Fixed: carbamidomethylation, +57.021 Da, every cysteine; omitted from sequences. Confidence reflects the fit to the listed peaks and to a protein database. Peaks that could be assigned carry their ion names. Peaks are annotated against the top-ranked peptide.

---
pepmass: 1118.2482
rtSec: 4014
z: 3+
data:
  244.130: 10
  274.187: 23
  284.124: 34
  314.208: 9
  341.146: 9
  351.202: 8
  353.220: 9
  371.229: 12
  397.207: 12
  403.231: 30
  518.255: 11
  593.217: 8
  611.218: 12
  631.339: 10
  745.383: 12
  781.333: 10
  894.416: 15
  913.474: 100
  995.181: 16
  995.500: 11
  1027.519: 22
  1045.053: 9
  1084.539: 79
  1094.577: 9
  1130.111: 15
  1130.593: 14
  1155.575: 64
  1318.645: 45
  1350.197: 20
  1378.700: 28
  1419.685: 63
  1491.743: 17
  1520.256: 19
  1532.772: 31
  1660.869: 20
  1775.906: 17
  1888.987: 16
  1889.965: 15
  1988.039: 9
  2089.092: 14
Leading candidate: no peptide assigned
Neutral mass: 3351.723 Da

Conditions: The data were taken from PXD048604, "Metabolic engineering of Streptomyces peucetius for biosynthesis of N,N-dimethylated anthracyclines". The sample analysed here came from Streptomyces peucetius subsp. caesius. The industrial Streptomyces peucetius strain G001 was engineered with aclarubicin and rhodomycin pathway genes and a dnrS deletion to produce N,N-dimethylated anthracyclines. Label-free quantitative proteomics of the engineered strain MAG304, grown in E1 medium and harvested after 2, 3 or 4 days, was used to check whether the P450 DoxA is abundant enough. The protease here was trypsin. Fragment spectra were generated by HCD and measured on Q Exactive HF.